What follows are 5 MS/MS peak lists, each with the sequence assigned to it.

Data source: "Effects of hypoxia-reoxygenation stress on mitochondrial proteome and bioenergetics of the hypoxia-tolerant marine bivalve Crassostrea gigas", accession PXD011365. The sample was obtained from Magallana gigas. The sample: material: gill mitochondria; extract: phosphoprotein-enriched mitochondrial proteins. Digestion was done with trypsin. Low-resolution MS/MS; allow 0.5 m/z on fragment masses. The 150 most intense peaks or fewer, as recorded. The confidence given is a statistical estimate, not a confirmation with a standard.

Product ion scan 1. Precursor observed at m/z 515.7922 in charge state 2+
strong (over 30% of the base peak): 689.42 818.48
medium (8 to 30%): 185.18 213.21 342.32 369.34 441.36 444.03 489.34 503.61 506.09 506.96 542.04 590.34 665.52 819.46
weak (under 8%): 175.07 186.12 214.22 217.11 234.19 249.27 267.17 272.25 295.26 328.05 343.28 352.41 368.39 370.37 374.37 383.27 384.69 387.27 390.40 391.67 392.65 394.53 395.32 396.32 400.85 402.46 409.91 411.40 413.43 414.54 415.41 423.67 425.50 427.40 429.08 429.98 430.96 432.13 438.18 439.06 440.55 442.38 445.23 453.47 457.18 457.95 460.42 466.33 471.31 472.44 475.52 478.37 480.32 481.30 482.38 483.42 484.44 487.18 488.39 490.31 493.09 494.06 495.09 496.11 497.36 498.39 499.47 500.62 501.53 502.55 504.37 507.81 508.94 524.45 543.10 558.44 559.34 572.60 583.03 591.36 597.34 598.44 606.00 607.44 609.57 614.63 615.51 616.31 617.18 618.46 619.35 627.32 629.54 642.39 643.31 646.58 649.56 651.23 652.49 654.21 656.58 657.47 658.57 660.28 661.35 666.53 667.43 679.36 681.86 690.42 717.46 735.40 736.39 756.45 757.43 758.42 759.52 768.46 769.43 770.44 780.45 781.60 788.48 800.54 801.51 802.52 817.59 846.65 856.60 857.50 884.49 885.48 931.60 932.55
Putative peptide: VLEVTDVQK, near certain, 99%
Chemical formula: C45H79N11O16
Calculated mass: 1029.5706 Da
Matched intensity: 51%
Cleavages seen: 7 of 8
Precursor neutral mass: 1029.570 Da
Peak assignments:
ion	m/z
y7	818.48
y6	689.42
y7 isotope	819.46
y5	590.34
precursor-H2O++	506.96
b2	213.21
a2	185.18
b3	342.32
b4	441.36
y4	489.34
y6 isotope	690.42
y8++	466.33
y5 isotope	591.36
b8	884.49
y7-H2O	800.54
b6	657.47
b8 isotope	885.48
y8	931.60
y3	374.37
y7-H2O isotope	801.51
y4 isotope	490.31
b4 isotope	442.38
b6 isotope	658.57
y8 isotope	932.55

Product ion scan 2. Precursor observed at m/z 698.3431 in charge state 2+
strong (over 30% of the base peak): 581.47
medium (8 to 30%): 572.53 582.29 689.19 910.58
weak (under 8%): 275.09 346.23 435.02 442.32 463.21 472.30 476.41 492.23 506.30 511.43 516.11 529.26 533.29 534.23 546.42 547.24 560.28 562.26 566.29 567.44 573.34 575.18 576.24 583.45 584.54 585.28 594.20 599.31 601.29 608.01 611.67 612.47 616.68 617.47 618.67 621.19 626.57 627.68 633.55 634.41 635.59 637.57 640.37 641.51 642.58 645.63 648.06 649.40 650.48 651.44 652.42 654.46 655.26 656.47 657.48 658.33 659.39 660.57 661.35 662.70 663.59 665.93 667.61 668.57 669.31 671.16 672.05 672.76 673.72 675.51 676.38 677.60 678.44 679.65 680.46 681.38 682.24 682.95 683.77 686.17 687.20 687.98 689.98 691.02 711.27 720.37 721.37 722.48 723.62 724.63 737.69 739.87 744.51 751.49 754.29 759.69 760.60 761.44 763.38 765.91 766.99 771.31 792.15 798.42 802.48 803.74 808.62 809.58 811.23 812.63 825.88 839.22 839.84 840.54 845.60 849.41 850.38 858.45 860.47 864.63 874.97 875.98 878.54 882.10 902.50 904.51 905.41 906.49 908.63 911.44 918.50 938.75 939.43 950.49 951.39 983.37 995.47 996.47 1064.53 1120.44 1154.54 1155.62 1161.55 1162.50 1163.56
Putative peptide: YAPNTEPFSIEK, very likely, 90%
Chemical formula: C64H94N14O21
Calculated mass: 1394.6718 Da
Matched intensity: 41%
Cleavages seen: 2 of 11
Precursor neutral mass: 1394.672 Da
Peak assignments:
ion	m/z
y10++	581.47
precursor-H2O++	689.19
y10-H2O++	572.53
y6	720.37
y10	1161.55
b6	676.38
y6 isotope	721.37
y10 isotope	1162.50

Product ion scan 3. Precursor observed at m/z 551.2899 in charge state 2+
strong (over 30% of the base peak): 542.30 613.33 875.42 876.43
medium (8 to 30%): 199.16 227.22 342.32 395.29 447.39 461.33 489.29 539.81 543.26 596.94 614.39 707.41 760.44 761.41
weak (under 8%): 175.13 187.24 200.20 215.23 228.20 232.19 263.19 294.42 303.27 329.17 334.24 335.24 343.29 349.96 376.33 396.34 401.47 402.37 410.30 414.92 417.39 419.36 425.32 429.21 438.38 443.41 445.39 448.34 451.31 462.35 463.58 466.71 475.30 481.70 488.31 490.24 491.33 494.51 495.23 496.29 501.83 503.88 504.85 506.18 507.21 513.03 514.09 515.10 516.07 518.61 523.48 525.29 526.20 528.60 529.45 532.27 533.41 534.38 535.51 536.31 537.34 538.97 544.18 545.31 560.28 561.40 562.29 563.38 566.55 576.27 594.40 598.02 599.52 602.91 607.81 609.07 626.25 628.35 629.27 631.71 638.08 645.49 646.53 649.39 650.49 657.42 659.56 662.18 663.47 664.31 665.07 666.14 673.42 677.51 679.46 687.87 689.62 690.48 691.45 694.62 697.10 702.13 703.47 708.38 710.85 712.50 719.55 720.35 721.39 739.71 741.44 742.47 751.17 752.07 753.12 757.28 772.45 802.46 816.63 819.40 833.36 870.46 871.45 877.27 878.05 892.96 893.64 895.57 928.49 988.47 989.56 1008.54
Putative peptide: ILDFAFYGR, near certain, 99%
Chemical formula: C54H76N12O13
Calculated mass: 1100.5655 Da
Matched intensity: 51%
Cleavages seen: 7 of 8
Precursor neutral mass: 1100.565 Da
Peak assignments:
ion	m/z
y7	875.42
y7 isotope	876.43
y5	613.33
y6	760.44
y3	395.29
b2	227.22
b3	342.32
a2	199.16
b4	489.29
a4	461.33
b6	707.41
y5 isotope	614.39
y6 isotope	761.41
b5	560.28
y8	988.47
y2	232.19
b6 isotope	708.38
b7	870.46
y7++	438.38
y3 isotope	396.34
b4 isotope	490.24
y8 isotope	989.56
b7 isotope	871.45

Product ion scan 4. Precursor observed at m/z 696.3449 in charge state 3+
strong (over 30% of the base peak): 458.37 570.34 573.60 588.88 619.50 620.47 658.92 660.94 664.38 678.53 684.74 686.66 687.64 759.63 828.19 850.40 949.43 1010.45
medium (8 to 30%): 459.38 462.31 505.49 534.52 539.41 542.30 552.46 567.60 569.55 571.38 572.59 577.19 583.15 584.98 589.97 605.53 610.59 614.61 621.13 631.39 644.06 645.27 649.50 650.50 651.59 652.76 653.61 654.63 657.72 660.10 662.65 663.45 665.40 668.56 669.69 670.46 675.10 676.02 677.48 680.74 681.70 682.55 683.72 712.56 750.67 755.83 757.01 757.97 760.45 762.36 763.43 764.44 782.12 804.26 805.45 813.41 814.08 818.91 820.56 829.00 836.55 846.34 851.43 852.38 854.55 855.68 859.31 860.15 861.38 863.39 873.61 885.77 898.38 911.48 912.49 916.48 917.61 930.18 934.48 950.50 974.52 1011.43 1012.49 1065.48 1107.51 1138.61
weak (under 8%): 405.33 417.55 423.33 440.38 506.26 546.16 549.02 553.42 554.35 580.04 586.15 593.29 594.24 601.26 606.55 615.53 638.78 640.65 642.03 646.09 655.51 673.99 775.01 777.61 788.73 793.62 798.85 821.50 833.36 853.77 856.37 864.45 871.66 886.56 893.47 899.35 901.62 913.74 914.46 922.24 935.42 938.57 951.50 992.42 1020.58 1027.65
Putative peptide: LDGFHPDEVKVSVSDGMVR, near certain, 99%
Chemical formula: C90H143N25O30S
Calculated mass: 2086.0153 Da
Matched intensity: 38%
Cleavages seen: 13 of 18
Precursor neutral mass: 2086.013 Da
Peak assignments:
ion	m/z
y14++	759.63
y17+++	620.47
y8	850.40
y6	664.38
b11++	619.50
y9	949.43
y11++	588.88
b5	570.34
y15++	828.19
y18+++	658.92
b9	1010.45
y8 isotope	851.43
b8	911.48
y4	462.31
y9 isotope	950.50
y6 isotope	665.40
y7	763.43
y17++	930.18
b9 isotope	1011.43
b8 isotope	912.49
b15++	813.41
y12++	653.61
b10	1138.61
y10++	539.41
b5 isotope	571.38
b13++	712.56
y7 isotope	764.44
b9-H2O	992.42
y16++	901.62

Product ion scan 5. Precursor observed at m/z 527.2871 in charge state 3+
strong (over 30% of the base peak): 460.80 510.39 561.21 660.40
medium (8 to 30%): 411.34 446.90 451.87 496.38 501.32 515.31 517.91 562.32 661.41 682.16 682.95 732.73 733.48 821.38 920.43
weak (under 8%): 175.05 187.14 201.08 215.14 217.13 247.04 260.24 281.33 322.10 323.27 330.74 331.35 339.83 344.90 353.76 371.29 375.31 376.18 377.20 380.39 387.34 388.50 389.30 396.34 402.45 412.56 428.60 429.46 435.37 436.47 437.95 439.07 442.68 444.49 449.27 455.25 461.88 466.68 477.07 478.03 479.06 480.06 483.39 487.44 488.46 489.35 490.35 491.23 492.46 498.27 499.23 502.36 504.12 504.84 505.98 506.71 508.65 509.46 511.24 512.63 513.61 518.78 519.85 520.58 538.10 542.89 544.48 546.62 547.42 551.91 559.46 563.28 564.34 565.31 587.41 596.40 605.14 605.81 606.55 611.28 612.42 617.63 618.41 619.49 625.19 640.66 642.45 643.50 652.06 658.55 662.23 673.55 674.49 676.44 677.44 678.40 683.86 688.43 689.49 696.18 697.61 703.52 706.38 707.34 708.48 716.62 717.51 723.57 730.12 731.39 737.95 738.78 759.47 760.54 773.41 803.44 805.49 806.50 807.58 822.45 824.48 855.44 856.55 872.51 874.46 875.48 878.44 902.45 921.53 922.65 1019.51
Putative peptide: FRGPFTDVVTAELK, near certain, 99%
Chemical formula: C73H114N18O21
Calculated mass: 1578.8406 Da
Matched intensity: 55%
Cleavages seen: 6 of 13
Precursor neutral mass: 1578.839 Da
Peak assignments:
ion	m/z
b8++	460.80
y5 or b10++	561.21
y6	660.40
b9++	510.39
b8-H2O++	451.87
b9-H2O++	501.32
b7++	411.34
y6 isotope	661.41
b7	821.38
b8	920.43
y7	759.47
b8 isotope	921.53
y7++	380.39
b11++	596.40
b7 isotope	822.45
y3	389.30
b6	706.38
y2	260.24
y8	874.46
y7 isotope	760.54
b6 isotope	707.34
y8 isotope	875.48